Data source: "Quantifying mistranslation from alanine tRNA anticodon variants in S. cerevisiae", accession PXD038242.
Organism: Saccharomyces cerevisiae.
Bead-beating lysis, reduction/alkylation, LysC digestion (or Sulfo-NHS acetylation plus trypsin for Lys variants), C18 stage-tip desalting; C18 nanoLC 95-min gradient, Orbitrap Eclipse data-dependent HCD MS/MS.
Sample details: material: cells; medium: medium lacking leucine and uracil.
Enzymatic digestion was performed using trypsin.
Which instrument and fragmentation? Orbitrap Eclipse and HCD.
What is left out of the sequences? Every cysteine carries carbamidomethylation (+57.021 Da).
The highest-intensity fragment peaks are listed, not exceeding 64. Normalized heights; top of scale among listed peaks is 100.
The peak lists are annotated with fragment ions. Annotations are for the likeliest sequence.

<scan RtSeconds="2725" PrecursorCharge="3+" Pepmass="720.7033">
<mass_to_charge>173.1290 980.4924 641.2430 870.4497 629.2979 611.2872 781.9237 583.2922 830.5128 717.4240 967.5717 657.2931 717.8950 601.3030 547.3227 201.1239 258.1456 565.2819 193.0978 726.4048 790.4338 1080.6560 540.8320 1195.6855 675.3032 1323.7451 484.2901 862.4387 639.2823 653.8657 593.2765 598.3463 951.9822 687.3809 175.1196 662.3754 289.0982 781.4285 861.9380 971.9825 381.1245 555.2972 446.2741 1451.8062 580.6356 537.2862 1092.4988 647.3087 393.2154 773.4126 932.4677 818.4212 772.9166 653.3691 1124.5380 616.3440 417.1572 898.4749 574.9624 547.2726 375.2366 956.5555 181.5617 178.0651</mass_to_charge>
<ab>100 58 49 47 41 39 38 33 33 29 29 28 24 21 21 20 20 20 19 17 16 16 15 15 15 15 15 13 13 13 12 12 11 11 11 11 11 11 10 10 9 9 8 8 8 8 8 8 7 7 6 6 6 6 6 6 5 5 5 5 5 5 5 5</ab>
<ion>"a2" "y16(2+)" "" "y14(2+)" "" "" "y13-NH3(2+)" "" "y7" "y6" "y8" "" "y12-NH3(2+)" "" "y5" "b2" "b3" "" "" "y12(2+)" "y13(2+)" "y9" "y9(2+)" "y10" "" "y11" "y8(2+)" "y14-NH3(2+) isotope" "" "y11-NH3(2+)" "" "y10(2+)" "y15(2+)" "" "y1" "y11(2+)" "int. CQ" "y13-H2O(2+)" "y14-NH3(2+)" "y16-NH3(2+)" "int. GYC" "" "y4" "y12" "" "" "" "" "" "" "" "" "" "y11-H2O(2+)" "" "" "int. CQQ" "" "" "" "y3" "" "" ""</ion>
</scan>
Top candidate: SIGYCQQQDLHLK(+42.01)TATVR (99%)
Mods: acetylation on K13
Explained intensity: 62%
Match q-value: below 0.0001
Order taken from the database: S1-I2, T16-V17